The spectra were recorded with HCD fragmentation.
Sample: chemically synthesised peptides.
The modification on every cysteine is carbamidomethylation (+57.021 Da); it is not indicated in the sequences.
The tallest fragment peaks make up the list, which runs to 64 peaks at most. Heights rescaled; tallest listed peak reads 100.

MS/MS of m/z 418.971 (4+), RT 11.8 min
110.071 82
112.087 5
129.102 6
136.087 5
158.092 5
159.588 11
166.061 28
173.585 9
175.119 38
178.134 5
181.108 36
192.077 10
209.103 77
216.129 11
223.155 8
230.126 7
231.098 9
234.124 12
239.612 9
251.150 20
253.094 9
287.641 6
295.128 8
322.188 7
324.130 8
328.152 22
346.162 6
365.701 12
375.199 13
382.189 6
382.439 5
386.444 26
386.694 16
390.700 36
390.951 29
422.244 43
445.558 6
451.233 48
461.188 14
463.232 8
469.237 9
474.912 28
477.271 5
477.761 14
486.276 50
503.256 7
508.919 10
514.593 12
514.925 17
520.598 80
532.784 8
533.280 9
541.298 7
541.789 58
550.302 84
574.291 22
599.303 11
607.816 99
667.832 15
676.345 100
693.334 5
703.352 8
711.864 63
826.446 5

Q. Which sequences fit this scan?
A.
#1 IHAHDQQLRAQAER (confidence 99%)

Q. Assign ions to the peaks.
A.
y1	175.119
y3	375.199
y4	503.256
y5	574.291
y6^2+	365.701
y7^2+	422.244
y8^2+	486.276
y10^2+	607.816
y11^2+	676.345
y11^3+	451.233
y12^2+	711.864
y12^3+	474.912
y13^3+	520.598
y13^4+	390.700
b2	251.150
b3	322.188
b4^2+	230.126
b5^2+	287.641
y1-17	158.092
y7-17	826.446
y8-18^2+	477.271
y8-17^2+	477.761
y9-18^2+	541.298
y9-17^2+	541.789
y10-17^2+	599.303
y11-17^2+	667.832
y12-17^2+	703.352
b8-18^2+	463.232
a2	223.155
HA-28 internal	181.108
HA internal	209.103
HD internal	253.094
AHD internal	324.130
HAH internal	346.162
HAHD internal	461.188
imm(H)	110.071
imm(R-17)	112.087
y13^4+ iso1	390.951